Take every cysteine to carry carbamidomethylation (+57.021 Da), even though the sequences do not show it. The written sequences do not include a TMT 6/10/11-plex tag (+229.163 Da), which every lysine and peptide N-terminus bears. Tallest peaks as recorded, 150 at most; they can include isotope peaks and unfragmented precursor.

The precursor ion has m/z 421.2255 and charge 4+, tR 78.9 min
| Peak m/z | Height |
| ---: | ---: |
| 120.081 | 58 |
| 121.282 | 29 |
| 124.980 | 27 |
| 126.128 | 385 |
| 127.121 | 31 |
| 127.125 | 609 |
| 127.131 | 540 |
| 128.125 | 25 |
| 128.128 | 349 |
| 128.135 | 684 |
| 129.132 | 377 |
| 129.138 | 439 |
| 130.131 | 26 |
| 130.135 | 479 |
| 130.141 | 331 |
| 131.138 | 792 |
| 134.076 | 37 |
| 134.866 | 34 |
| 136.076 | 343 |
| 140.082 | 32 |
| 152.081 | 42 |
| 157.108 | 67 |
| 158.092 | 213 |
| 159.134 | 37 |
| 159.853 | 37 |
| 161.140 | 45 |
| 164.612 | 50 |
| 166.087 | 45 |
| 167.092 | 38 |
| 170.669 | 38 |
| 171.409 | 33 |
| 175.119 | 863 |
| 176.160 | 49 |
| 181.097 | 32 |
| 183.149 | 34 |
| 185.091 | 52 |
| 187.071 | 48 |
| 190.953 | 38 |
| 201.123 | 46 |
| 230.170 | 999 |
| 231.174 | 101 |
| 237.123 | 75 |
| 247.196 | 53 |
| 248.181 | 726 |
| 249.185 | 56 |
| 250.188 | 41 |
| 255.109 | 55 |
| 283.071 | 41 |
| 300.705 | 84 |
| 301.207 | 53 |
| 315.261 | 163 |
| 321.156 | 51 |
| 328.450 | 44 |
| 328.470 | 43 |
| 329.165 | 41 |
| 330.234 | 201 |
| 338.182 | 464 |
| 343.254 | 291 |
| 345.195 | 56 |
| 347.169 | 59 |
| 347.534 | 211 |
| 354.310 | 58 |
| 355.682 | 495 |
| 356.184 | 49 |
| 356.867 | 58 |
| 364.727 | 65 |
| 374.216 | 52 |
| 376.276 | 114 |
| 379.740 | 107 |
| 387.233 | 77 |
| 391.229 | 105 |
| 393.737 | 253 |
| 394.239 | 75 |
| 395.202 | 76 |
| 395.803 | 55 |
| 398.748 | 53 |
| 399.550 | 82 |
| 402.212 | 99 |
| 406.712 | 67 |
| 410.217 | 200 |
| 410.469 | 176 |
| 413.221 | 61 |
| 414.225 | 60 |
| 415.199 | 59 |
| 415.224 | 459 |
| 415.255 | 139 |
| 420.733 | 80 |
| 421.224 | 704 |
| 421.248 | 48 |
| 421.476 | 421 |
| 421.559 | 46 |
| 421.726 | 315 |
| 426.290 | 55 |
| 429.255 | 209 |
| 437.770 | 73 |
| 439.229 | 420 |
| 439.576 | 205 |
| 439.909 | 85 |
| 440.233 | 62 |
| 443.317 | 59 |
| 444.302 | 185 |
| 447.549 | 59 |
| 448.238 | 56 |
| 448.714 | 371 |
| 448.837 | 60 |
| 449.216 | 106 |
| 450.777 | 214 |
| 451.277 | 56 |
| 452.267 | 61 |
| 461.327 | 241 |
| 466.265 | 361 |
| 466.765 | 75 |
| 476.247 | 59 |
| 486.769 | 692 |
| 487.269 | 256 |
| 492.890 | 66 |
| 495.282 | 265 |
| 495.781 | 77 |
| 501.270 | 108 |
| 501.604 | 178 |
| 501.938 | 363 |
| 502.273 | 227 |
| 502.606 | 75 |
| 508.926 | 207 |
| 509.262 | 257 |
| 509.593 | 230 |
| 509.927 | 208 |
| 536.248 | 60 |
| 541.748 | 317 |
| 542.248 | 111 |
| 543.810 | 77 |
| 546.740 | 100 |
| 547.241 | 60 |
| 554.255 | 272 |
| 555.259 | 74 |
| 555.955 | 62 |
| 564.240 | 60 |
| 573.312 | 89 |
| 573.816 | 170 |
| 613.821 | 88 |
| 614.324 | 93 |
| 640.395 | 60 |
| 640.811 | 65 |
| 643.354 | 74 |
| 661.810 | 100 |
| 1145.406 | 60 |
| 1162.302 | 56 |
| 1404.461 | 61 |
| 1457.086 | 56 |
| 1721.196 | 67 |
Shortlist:
1) LTRGEADRDTYR [99%]
Calculated monoisotopic mass: 1680.8746 Da; Precursor mass error: -1.0 ppm; Matched intensity: 62%; Backbone bonds with an ion: 10 of 11; From protein: Small ribosomal subunit protein eS10 (RPS10, P46783); Location: 117-128; Protein's organism: Homo sapiens; Neutral mass: 1680.873 Da; Order taken from the database: G4-E5
Marked peaks:
ion	m/z
whole tag	230.170
y1+	175.119
reporter	131.138
precursor++++	421.224
b7++	486.769
reporter	128.135
reporter	127.125
reporter	127.131
y5++	355.682
reporter	130.135
y2+	338.182
b9+++	415.224
reporter	129.138
precursor++++ iso1	421.476
y3+	439.229
reporter	126.128
reporter	129.132
y7++	448.714
reporter	128.128
Imm-Y	136.076
reporter	130.141
y9++	541.748
precursor++++ iso2	421.726
b1+	343.254
y4+	554.255
b7++ iso1	487.269
b5++	393.737
y1-NH3+	158.092
b6++	429.255
b2+	444.302
a1+	315.261
y9++ iso1	542.248
y7++ iso1	449.216
whole tag iso1	231.174
y11-NH3++	661.810
b9-NH3++ iso1	614.324
b9-NH3++	613.821
b3++	300.705
b5++ iso1	394.239
y4+ iso1	555.259
y1-H2O+	157.108
y3+ iso1	440.233
y4-H2O+	536.248
b4-NH3+	640.395
y5-NH3++	347.169
b2-H2O+	426.290
b3++ iso1	301.207
y2-NH3+	321.156
y5++ iso1	356.184
GE internal	187.071
reporter	127.121
reporter	130.131
reporter	128.125

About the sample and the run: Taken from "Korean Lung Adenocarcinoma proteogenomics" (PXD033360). Sample: Homo sapiens. Sample details: material: lung tissue; clinical group: never-smoker lung adenocarcinoma without EGFR or ALK alteration; extract: tryptic peptides, high-pH reversed-phase fraction, global proteome; fraction: 8. The protease used was trypsin. Fragmentation was carried out by HCD, with Q Exactive as the instrument.